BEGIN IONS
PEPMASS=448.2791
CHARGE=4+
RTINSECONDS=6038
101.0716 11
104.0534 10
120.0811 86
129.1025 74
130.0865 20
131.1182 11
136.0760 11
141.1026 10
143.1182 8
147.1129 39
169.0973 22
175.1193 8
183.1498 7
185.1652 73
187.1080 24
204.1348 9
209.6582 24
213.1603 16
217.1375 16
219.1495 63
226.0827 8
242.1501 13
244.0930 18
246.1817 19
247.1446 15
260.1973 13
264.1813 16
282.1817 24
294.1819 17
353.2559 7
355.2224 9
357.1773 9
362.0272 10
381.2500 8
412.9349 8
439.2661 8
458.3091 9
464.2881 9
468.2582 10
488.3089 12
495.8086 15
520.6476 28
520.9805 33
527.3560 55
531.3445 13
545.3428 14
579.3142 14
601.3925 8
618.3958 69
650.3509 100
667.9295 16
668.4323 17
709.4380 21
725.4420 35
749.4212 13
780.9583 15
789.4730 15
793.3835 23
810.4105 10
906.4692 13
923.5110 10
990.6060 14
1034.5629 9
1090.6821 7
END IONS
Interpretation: VLQDVPVRDLKPAIVK (0.90)
Chemical formula: C82H144N22O22 | Theoretical neutral mass: 1789.0826 Da | Precursor mass error: +2.6 ppm | From protein: Alpha-2-macroglobulin (A2M, P01023) | Protein positions: 1433-1448 | Organism: Homo sapiens | Neutral mass: 1789.087 Da
Labelled peaks:
y1: 147.1129
y2: 246.1817
y5: 527.3560
y5^2: 264.1813
y11^2: 618.3958
y12^2: 667.9295
y13^2: 725.4420
y14^2: 789.4730
b2: 213.1603
y1-H2O: 129.1025
y1-NH3: 130.0865
y14-NH3^2: 780.9583
a2: 185.1652
int PAI: 282.1817
int LQD: 357.1773
int PAIV: 381.2500
int PVRD: 468.2582
int PVRDLK: 709.4380
imm Q: 101.0716
y12^2+i: 668.4323

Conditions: Sample origin: Homo sapiens. The study compares the metaproteome (human and bacterial proteins) of chewing-stimulated saliva from patients with periodontitis, patients with dental caries and orally healthy individuals, with 10 subjects per group. Each saliva sample was analysed once by shotgun proteomics. Sample conditions: material: stimulated saliva; extract: LysC and trypsin digest; method: nano-LC C18 reversed phase, Q Exactive HF, top12 DDA HCD. How were the ions fragmented? By HCD.